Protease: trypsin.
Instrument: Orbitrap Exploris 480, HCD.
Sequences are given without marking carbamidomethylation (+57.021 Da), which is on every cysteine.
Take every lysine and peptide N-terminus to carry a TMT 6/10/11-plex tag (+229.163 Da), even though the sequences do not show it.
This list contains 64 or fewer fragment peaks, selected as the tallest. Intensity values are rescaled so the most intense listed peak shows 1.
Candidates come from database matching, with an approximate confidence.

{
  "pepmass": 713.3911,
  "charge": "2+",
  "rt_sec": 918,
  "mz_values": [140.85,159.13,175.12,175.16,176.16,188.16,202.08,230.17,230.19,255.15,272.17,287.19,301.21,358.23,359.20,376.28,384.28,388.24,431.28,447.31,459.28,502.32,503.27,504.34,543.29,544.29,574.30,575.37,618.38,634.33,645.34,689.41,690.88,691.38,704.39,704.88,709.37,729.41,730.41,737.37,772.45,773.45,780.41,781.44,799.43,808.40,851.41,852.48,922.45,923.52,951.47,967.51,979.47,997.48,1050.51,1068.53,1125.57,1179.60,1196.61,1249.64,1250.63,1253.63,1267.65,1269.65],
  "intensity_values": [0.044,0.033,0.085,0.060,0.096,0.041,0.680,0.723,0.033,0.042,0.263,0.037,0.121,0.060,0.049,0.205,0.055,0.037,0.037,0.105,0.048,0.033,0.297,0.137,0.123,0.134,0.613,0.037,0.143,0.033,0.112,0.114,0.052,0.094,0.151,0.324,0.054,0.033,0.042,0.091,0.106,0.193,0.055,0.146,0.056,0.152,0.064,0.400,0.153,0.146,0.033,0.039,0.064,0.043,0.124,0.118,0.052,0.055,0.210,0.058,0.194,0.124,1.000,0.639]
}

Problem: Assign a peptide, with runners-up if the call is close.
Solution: {"ETNAYNQK": "95%"}

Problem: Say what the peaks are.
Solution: 376.28 = y1; 504.34 = y2; 618.38 = y3; 781.44 = y4; 852.48 = y5; 574.30 = b3; 645.34 = b4; 808.40 = b5; 922.45 = b6; 1050.51 = b7; 780.41 = a5; 704.39 = prec-H2O^2+; 704.88 = prec-NH3^2+; 230.17 = tag ion

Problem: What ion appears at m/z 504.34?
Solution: At m/z 504.34 the ion is y2, which denotes the last 2 residues (QK), charge 1+.

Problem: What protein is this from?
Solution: Uncharacterized protein (EG352_19655, A0A1Z3W8G5, Chryseobacterium indologenes), residues 2 to 9; number of other genes with the same peptide: 2.

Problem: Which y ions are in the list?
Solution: y1, y2, y3, y4 and y5.